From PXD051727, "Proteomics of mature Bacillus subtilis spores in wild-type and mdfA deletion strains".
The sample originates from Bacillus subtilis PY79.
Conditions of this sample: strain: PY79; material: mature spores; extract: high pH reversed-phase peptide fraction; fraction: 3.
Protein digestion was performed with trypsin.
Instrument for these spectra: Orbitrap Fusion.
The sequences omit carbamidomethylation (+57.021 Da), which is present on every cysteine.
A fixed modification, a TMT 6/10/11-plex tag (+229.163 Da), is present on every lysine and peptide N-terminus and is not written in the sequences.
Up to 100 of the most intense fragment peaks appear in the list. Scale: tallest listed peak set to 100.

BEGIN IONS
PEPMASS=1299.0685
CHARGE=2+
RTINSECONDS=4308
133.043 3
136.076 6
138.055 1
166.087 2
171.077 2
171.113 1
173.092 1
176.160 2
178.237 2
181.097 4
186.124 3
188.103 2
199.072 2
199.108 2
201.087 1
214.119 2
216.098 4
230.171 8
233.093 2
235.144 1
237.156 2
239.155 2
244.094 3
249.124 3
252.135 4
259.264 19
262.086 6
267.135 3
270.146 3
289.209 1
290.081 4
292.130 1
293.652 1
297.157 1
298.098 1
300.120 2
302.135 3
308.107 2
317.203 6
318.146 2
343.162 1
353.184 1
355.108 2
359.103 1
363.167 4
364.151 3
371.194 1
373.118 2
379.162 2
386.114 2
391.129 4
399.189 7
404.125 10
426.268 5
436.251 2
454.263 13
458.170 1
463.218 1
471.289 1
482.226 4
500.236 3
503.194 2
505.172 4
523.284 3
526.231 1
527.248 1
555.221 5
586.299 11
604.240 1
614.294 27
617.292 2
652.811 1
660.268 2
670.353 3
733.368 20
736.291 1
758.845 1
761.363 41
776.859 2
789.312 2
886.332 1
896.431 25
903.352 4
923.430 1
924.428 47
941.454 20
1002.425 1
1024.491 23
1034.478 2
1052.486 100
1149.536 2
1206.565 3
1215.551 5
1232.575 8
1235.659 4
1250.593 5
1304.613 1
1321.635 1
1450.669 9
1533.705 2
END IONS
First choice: SHCFYQPTAETCENVYNTF
Posterior probability: 99%
Modifications: only the fixed ones
Formula: C111[13C]4H162N27[15N]O37S2
Share of listed intensity explained: 80%
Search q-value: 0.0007
Measured neutral mass: 2596.122 Da
Order not fixed by the main ion series: T11-N17
Peak identities: 133.04 (imm. C(cam)); 136.08 (imm. Y); 166.09 (y1); 171.11 (PT-28 internal); 173.09 (TA internal); 181.10 (PT-18 internal); 186.12 (NV-28 internal); 188.10 (NT-28 internal); 199.11 (PT internal); 201.09 (AE internal); 214.12 (NV internal); 216.10 (NT internal); 230.17 (tag ion); 244.09 (EN internal); 249.12 (y2-18); 252.14 (PTA-18 internal); 262.09 (TC internal); 267.14 (y2); 270.15 (PTA internal); 289.21 (a1); 290.08 (CE internal); 292.13 (YQ internal); 298.10 (HC internal); 302.14 (TAE internal); 308.11 (CF internal); 317.20 (b1); 343.16 (ENV internal); 363.17 (y3-18); 364.15 (y3-17); 373.12 (ETC-18 internal); 379.16 (YNT internal); 386.11 (CEN-18 internal); 391.13 (ETC internal); 399.19 (PTAE internal); 404.13 (CEN internal); 426.27 (a2); 436.25 (b2-18); 454.26 (b2); 500.24 (PTAET internal); 503.19 (CENV internal); 505.17 (TCEN internal); 526.23 (y4-18); 586.30 (a3); 614.29 (b3); 660.27 (PTAETC internal); 733.37 (a4); 761.36 (b4); 896.43 (a5); 924.43 (b5); 1024.49 (a6); 1034.48 (b6-18); 1052.49 (b6); 1149.54 (b7); 1232.58 (b8-18); 1250.59 (b8); 1321.64 (b9); 1450.67 (b10); 1533.71 (b11-18)